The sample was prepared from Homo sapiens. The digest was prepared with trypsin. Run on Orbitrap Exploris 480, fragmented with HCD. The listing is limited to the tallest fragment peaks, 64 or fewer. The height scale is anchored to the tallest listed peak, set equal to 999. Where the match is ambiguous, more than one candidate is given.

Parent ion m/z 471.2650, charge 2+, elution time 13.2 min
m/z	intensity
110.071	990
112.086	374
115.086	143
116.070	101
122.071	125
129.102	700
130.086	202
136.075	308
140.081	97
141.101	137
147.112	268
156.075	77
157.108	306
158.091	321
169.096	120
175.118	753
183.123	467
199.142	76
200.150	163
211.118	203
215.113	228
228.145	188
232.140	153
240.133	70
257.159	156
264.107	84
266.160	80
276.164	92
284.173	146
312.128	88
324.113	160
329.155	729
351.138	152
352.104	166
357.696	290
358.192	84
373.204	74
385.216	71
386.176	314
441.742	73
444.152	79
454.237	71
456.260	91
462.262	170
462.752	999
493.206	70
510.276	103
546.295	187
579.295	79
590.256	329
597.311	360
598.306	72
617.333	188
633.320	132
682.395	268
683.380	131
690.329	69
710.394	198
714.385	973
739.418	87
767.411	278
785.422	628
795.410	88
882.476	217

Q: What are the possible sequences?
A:
- RAPAGGSLGR, near certain, 99%

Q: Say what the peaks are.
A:
  462.752 precursor-NH3^2+
  714.385 y8
  175.118 y1
  785.422 y9
  112.086 R-NH3 immonium
  597.311 b7
  158.091 y1-NH3
  157.108 y1-H2O
  357.696 y8^2+
  767.411 b9
  682.395 a8
  215.113 y2-NH3
  211.118 b2-NH3
  710.394 b8
  617.333 y7
  228.145 b2
  546.295 y6
  462.262 precursor-H2O^2+
  200.150 a2
  232.140 y2
  141.101 int(AP-CO)
  169.096 int(AP)
  510.276 b6
  739.418 a9
  579.295 b7-H2O
  240.133 int(APA)

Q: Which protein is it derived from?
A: Large subunit GTPase 1 homolog (LSG1, Q9H089), residues 5 to 14.

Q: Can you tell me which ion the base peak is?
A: mz=462.752; ion=precursor-NH3^2+; description=the whole peptide after loss of ammonia